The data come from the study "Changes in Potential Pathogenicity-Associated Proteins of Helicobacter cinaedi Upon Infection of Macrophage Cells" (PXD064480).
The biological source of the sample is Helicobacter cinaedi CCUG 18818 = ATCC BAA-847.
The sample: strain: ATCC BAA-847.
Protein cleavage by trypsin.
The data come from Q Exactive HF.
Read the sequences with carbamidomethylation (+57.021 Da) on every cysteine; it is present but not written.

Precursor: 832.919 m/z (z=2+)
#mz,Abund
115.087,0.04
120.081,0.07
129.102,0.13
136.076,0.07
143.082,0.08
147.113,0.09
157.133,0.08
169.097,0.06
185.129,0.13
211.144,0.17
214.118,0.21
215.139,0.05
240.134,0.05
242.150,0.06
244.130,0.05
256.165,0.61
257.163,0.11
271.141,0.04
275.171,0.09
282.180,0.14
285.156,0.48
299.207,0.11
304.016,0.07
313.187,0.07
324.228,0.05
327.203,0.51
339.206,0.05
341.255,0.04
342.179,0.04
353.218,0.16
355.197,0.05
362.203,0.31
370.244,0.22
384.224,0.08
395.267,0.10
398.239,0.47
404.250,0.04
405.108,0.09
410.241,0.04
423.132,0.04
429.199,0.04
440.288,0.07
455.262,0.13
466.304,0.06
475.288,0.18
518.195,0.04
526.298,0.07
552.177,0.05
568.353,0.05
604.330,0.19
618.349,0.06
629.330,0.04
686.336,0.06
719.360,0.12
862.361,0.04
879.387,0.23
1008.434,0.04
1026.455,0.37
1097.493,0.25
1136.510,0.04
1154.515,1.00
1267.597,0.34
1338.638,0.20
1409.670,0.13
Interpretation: AAIAALGAFCDELSGAK
Conf.: 99%
Modifications: only the fixed ones; Elemental formula: C72H117N19O24S; Theoretical neutral mass: 1663.8240 Da; Intensity explained: 71%; Cleavages seen: 14 of 16; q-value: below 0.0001; Source protein: Glutamate--tRNA ligase (gltX, A0AAI8QFC2); Residues: 379-395; Species: Helicobacter cinaedi; Measured neutral mass: 1663.823 Da; Order not shown by the fragments: G15-A16
Ions assigned: 147.11 y1 +K, 275.17 y3 +GA, 362.20 y4 +S, 475.29 y5 +L, 604.33 y6 +E, 719.36 y7 +D, 879.39 y8 +C, 1026.46 y9 +F, 1097.49 y10 +A, 1154.52 y11 +G, 1267.60 y12 +L, 1338.64 y13 +A, 1409.67 y14 +A, 143.08 b2 +AA, 256.17 b3 +I, 327.20 b4 +A, 398.24 b5 +A, 129.10 y1-H2O, 257.16 y3-H2O, 862.36 y8-NH3, 1136.51 y11-H2O, 115.09 a2, 299.21 a4, 370.24 a5, 157.13 int. AI-CO, 185.13 int. AI, 242.15 int. ALG, 313.19 int. AALG, 405.11 int. CDE, 423.13 int. FCD, 518.20 int. CDEL, 552.18 int. FCDE, 120.08 imm F